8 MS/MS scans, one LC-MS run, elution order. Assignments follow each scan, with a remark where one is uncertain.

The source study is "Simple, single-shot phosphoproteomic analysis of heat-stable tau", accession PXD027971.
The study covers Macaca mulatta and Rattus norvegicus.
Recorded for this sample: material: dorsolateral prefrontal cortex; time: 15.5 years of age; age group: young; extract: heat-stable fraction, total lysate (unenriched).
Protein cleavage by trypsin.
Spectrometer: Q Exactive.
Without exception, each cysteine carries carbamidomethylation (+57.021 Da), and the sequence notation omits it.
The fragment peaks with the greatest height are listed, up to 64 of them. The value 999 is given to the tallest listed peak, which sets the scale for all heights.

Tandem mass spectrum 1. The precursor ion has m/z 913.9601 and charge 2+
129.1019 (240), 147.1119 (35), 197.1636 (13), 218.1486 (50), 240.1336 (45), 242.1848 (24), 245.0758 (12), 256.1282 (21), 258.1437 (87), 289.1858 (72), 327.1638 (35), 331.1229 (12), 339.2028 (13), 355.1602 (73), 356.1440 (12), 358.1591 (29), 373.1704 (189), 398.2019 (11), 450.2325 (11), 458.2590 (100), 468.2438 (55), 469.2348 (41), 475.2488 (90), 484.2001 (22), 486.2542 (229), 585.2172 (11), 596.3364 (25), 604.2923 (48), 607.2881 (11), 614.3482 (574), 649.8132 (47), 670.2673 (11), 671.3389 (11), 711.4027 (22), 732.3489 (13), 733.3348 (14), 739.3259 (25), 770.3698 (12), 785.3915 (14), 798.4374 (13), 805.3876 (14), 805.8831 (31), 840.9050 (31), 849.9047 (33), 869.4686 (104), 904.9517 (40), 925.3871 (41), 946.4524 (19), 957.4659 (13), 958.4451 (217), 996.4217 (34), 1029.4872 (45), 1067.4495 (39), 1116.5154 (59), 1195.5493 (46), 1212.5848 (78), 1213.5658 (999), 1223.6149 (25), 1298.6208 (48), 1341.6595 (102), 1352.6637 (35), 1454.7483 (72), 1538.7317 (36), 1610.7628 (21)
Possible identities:
* KEDLKPSAPQQ[+0.9840]EGEAAK: 50%
* KEDLKPSAPQ[+0.9840]QEGEAAK: 45%
These differ only in where the modification sits.
Ions assigned for the first candidate: 129.1019 y(1)-H2O, 147.1119 y(1), 218.1486 y(2), 240.1336 b(2)-H2O, 242.1848 internal LK, 245.0758 internal ED, 256.1282 internal PSA, 258.1437 b(2), 289.1858 y(3), 355.1602 b(3)-H2O, 356.1440 b(3)-NH3, 358.1591 internal EDL, 373.1704 b(3), 458.2590 a(4), 468.2438 b(4)-H2O, 475.2488 y(5), 484.2001 internal PQQ[+0.9840]E, 486.2542 b(4), 596.3364 b(5)-H2O, 604.2923 y(6), 607.2881 y(12)^2, 614.3482 b(5), 670.2673 internal PQQ[+0.9840]EGE, 671.3389 y(13)^2, 711.4027 b(6), 733.3348 y(7), 785.3915 y(15)^2, 798.4374 b(7), 805.3876 b(15)^2, 840.9050 b(16)^2, 849.9047 y(16)^2, 869.4686 b(8), 904.9517 p-H2O^2, 958.4451 y(9), 1029.4872 y(10), 1116.5154 y(11), 1195.5493 y(12)-H2O, 1213.5658 y(12), 1223.6149 b(11), 1341.6595 y(13), 1352.6637 b(12), 1454.7483 y(14), 1538.7317 b(14)

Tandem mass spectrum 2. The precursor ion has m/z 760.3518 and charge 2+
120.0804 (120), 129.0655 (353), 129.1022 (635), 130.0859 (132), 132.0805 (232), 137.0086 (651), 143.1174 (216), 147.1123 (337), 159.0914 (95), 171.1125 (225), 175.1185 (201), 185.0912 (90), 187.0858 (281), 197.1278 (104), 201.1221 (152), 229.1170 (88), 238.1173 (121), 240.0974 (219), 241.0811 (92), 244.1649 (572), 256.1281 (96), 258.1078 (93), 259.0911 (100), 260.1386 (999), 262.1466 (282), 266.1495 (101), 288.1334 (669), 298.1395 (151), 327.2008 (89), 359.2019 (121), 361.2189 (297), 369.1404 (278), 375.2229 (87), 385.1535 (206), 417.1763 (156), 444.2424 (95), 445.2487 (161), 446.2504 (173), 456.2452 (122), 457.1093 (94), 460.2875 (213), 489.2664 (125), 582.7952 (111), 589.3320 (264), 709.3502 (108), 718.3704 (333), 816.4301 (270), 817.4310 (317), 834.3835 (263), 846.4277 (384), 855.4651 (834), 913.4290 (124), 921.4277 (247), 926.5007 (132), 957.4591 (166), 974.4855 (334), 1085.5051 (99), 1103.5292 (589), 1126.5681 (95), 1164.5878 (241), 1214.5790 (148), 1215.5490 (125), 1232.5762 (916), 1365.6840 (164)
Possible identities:
* TWEEQQQ[+0.9840]EVVSR: 98%
Modified residues: deamidation on Q7
Ions assigned: 159.0914 immonium W, 175.1185 y(1), 260.1386 a(2), 262.1466 y(2), 288.1334 b(2), 361.2189 y(3), 417.1763 b(3), 460.2875 y(4), 589.3320 y(5), 718.3704 y(6), 846.4277 y(7), 957.4591 y(8)-NH3, 974.4855 y(8), 1103.5292 y(9), 1215.5490 y(10)-NH3, 1232.5762 y(10)

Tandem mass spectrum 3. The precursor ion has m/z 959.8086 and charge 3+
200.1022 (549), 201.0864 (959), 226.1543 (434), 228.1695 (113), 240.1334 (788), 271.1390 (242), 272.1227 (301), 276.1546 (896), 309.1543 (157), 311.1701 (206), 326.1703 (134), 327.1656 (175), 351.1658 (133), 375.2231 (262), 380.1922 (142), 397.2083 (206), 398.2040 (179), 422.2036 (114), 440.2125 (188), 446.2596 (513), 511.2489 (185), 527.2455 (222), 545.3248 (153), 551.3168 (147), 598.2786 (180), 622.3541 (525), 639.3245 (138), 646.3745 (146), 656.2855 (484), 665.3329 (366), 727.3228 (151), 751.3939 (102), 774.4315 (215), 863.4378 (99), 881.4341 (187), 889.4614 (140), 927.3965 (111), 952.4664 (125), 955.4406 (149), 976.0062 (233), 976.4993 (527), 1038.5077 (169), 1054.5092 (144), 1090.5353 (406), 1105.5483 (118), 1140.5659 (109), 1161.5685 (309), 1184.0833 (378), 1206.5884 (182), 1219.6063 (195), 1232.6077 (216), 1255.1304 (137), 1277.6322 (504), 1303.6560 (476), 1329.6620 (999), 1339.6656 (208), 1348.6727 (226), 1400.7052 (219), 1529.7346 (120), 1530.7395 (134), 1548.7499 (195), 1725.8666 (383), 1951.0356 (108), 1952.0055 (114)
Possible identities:
* AQ[+0.9840]APAASAEEPKPVEAPAANSDQTVAVKE: 95%
Modified residues: deamidation on Q2
Ions assigned: 201.0864 b(2), 226.1543 internal PK, 228.1695 internal VK, 240.1334 internal APA, 272.1227 b(3), 276.1546 y(2), 311.1701 internal APAA, 326.1703 internal PVE, 327.1656 internal PAAS, 351.1658 b(4)-H2O, 375.2231 y(3), 397.2083 internal PVEA, 398.2040 internal PAASA, 422.2036 b(5)-H2O, 440.2125 b(5), 446.2596 y(4), 511.2489 b(6), 527.2455 internal PAASAE, 545.3248 y(5), 551.3168 internal PKPVE, 598.2786 b(7), 622.3541 internal PKPVEA, 646.3745 y(6), 665.3329 y(13)^2, 774.4315 y(7), 863.4378 y(17)^2, 889.4614 y(8), 927.3965 b(10), 976.0062 y(19)^2, 976.4993 y(9), 1090.5353 y(10), 1140.5659 y(22)^2, 1161.5685 y(11), 1184.0833 y(23)^2, 1219.6063 y(24)^2, 1232.6077 y(12), 1255.1304 y(25)^2, 1303.6560 y(26)^2, 1329.6620 y(13), 1348.6727 b(14), 1400.7052 y(14), 1529.7346 y(15), 1530.7395 b(16)-H2O, 1548.7499 b(16), 1725.8666 y(17)

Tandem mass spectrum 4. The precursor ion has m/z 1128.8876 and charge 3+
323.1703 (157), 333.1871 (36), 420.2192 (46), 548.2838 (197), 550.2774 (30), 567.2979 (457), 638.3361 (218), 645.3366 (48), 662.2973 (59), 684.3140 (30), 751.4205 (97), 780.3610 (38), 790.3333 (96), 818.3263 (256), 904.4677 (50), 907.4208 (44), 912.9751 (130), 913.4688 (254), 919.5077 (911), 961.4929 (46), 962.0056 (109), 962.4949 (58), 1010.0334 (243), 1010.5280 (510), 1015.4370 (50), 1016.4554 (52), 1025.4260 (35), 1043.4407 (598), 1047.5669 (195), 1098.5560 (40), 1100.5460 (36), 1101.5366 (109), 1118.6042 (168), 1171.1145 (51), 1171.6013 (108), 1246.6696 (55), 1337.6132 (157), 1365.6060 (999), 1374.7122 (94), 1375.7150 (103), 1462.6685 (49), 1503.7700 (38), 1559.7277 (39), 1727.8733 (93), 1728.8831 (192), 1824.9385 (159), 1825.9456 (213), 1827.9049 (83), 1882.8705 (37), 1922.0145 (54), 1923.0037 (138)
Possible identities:
* YSEATEHPGAPPQPPPPQQQQAQPALAPHSAR at M+1: 65%
* YSEATEHPGAPPQPPPPQQ[+0.9840]QQAQPALAPHSAR: 10%
* YSEATEHPGAPPQPPPPQQQ[+0.9840]QAQPALAPHSAR: 10%
A deamidated peptide is hard to tell from a heavier isotope of the unmodified one.
Ions assigned for the first candidate: 323.1703 internal PPQ, 333.1871 y(3), 548.2838 internal PPPQQ, 550.2774 y(5)-NH3, 567.2979 y(5), 638.3361 y(6), 645.3366 internal PPPPQQ, 751.4205 y(7), 780.3610 b(15)^2, 790.3333 a(7), 818.3263 b(7), 904.4677 y(17)-NH3^2, 912.9751 y(17)^2, 913.4688 y(17)^2 13C, 919.5077 y(9), 961.4929 y(18)^2, 1010.0334 y(19)^2, 1010.5280 y(19)^2 13C, 1025.4260 b(10)-H2O, 1043.4407 b(10), 1047.5669 y(10), 1118.6042 y(11), 1171.1145 y(22)^2, 1246.6696 y(12), 1337.6132 a(13), 1365.6060 b(13), 1374.7122 y(13), 1375.7150 y(13) 13C, 1462.6685 b(14), 1559.7277 b(15), 1727.8733 y(16), 1728.8831 y(16) 13C, 1824.9385 y(17), 1825.9456 y(17) 13C, 1922.0145 y(18), 1923.0037 y(18) 13C

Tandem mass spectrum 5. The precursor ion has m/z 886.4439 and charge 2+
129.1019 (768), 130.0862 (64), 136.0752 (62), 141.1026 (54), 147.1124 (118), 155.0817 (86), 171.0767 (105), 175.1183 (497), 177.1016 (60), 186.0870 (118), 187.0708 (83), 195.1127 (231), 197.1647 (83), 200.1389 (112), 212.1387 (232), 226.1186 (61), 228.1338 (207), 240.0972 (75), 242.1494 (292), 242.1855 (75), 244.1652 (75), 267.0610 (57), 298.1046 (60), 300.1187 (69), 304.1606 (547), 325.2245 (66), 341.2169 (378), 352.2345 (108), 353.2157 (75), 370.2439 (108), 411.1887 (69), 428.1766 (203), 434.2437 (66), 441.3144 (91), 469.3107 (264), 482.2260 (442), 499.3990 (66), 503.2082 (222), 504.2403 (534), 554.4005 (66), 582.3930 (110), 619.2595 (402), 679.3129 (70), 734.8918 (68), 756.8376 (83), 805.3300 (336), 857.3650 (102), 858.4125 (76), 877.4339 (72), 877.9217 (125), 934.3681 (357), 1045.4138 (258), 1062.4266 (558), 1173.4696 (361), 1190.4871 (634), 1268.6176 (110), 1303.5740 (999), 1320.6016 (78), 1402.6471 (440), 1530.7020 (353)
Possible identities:
* KIQVLQQQ[+0.9840]ADDAEER: 99%
Modified residues: deamidation on Q8
Ions assigned: 175.1183 y(1), 187.0708 internal AD, 200.1389 internal QV-CO, 228.1338 internal QV, 242.1494 internal IQ, 242.1855 b(2), 304.1606 y(2), 341.2169 internal IQV, 352.2345 b(3)-H2O, 353.2157 b(3)-NH3, 370.2439 b(3), 441.3144 a(4), 469.3107 b(4), 504.2403 y(4), 554.4005 a(5), 582.3930 b(5), 619.2595 y(5), 805.3300 y(7), 877.4339 p-H2O^2, 877.9217 p-NH3^2, 934.3681 y(8), 1045.4138 y(9)-NH3, 1062.4266 y(9), 1173.4696 y(10)-NH3, 1190.4871 y(10), 1303.5740 y(11), 1402.6471 y(12), 1530.7020 y(13)

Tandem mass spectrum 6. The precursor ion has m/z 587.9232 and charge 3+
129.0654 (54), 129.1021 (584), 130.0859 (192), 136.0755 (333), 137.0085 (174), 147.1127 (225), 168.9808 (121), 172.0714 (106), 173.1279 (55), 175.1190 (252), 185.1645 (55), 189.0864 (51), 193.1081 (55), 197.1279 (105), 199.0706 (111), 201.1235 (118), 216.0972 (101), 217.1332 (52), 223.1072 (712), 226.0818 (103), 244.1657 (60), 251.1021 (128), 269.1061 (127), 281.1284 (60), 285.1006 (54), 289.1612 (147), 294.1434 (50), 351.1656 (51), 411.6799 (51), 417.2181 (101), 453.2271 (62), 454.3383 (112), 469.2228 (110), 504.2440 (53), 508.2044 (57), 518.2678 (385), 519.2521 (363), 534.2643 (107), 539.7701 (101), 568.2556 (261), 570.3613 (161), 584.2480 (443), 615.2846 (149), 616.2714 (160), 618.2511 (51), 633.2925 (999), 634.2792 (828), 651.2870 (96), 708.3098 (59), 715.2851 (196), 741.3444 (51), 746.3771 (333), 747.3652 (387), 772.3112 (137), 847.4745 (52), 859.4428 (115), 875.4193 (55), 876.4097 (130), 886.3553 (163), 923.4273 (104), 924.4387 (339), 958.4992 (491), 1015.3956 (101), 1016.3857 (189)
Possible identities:
* HMALDM[+15.9949]GNEIDTQ[+0.9840]NR: 35%
* HM[+15.9949]ALDMGNEIDTQNR at M+1: 20%
* HM[+15.9949]ALDMGNEIDTQ[+0.9840]NR: 20%
Ions assigned for the first candidate: 175.1190 y(1), 269.1061 b(2), 289.1612 y(2), 453.2271 b(4), 508.2044 b(9)^2, 519.2521 y(4), 568.2556 b(5), 616.2714 y(5)-H2O, 634.2792 y(5), 651.2870 b(6)-CH4SO, 708.3098 b(7)-CH4SO, 715.2851 b(6), 747.3652 y(6), 772.3112 b(7), 876.4097 y(7), 886.3553 b(8), 1015.3956 b(9)

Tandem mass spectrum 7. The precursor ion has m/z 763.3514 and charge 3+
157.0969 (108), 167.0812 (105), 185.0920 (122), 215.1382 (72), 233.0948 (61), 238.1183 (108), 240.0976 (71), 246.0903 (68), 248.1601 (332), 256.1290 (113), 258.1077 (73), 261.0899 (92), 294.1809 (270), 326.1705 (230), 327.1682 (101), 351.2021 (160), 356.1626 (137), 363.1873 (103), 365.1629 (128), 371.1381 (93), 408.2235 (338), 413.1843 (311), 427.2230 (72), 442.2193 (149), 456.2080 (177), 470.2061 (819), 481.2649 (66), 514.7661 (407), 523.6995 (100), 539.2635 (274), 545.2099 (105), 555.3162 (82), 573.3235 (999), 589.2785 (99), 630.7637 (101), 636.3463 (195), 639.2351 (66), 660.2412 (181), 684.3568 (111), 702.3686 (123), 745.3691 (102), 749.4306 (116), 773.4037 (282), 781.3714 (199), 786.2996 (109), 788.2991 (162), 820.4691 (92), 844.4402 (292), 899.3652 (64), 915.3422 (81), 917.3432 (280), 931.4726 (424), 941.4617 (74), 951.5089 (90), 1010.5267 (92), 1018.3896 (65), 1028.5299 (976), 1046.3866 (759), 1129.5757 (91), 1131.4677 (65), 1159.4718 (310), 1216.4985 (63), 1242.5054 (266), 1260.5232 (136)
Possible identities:
* MEFHDQQ[+0.9840]ELTPSAAEPLDTK: 95%
Modified residues: deamidation on Q7
Ions assigned: 157.0969 internal PS-CO, 167.0812 internal PS-H2O, 185.0920 internal PS, 215.1382 internal LT, 233.0948 a(2), 238.1183 internal PSA-H2O, 248.1601 y(2), 256.1290 internal PSA, 258.1077 internal QQ[+0.9840], 261.0899 b(2), 326.1705 internal PLD, 327.1682 internal PSAA, 363.1873 y(3), 456.2080 internal PSAAE, 514.7661 y(10)^2, 523.6995 b(8)^2, 555.3162 y(5)-H2O, 573.3235 y(5), 630.7637 b(10)^2, 660.2412 b(5), 684.3568 y(6)-H2O, 702.3686 y(6), 773.4037 y(7), 788.2991 b(6), 844.4402 y(8), 917.3432 b(7), 931.4726 y(9), 1018.3896 a(8), 1028.5299 y(10), 1046.3866 b(8), 1129.5757 y(11), 1159.4718 b(9), 1242.5054 b(10)-H2O, 1260.5232 b(10)

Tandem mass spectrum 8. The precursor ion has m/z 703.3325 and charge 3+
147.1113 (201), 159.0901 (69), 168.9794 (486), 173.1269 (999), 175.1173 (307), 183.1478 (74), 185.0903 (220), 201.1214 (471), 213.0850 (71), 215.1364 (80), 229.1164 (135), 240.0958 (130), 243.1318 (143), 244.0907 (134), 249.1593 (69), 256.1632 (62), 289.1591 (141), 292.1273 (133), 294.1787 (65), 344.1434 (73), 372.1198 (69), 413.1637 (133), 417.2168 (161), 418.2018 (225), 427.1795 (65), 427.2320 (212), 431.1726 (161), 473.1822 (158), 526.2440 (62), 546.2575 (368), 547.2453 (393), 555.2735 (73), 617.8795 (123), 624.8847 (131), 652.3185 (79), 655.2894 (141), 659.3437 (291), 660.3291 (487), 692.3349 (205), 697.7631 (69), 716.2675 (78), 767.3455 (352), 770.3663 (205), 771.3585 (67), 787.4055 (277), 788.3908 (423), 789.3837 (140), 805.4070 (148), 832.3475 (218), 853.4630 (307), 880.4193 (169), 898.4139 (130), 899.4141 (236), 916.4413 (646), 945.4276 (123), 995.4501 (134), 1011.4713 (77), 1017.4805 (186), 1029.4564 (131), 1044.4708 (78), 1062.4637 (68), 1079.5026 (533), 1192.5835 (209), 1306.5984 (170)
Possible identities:
* SIDDLEDQLYQQLEQ[+0.9840]NR: 65%
* SIDDLEDQLYQQ[+0.9840]LEQNR: 25%
These differ only in where the modification sits.
Ions assigned for the first candidate: 173.1269 a(2), 175.1173 y(1), 201.1214 b(2), 215.1364 internal LE-CO, 229.1164 internal ID, 243.1318 internal LE, 244.0907 internal DQ, 289.1591 y(2), 292.1273 internal YQ, 344.1434 internal IDD, 413.1637 b(4)-H2O, 418.2018 y(3), 431.1726 b(4), 473.1822 internal DDLE, 526.2440 b(5)-H2O, 547.2453 y(4), 652.3185 y(10)-NH3^2, 655.2894 b(6)-H2O, 660.3291 y(5), 770.3663 y(6)-H2O, 771.3585 y(6)-NH3, 788.3908 y(6), 899.4141 y(7)-NH3, 916.4413 y(7), 945.4276 y(15)-H2O^2, 1029.4564 b(9), 1062.4637 y(8)-NH3, 1079.5026 y(8), 1192.5835 y(9)